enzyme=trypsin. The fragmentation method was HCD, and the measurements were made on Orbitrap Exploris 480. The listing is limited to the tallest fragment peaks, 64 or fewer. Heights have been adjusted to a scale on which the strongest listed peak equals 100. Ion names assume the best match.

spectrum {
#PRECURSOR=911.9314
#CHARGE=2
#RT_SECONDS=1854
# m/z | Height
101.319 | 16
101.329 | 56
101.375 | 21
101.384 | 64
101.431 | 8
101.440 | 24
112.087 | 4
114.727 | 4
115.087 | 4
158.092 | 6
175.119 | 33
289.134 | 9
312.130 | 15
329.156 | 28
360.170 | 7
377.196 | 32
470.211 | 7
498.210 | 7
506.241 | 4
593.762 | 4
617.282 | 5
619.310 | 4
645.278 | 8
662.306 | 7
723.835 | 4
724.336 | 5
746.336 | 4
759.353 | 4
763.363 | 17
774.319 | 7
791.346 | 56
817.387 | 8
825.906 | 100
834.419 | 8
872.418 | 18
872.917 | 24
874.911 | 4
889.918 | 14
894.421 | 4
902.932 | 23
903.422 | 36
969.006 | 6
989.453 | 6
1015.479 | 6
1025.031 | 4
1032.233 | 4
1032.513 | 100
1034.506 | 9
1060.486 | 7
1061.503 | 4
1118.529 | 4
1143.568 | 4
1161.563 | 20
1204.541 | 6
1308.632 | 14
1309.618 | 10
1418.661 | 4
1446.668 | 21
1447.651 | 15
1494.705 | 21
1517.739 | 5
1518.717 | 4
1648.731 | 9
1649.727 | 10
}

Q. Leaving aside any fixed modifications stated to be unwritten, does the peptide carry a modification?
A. No, none to report.

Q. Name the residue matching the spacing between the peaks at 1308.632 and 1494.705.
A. Peak-to-peak difference 186.073; matches tryptophan (W), residue mass 186.079.

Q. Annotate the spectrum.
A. 112.087 imm(R-17), 158.092 y1-17, 175.119 y1, 289.134 y2-17, 312.130 b3-17, 329.156 b3, 360.170 y3-17, 377.196 y3, 498.210 b4-17, 506.241 y4, 593.762 b11-18^2+, 645.278 b5-17, 662.306 b5, 723.835 b13^2+, 724.336 b13^2+ iso1, 759.353 b14^2+, 774.319 b6-17, 791.346 b6, 817.387 y8-17, 825.906 y14^2+, 834.419 y8, 874.911 y15-17^2+, 902.932 precursor-18^2+, 903.422 precursor-17^2+, 989.453 b8, 1015.479 y10-17, 1032.513 y10, 1060.486 b9, 1161.563 y11, 1204.541 b11, 1308.632 y12, 1418.661 a13, 1446.668 b13, 1494.705 y13, 1648.731 b15, 1649.727 b15 iso1

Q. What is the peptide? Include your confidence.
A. GDRWFEPTAGSLEAMR
Chance of being right: 0.99
Could also be: none in contention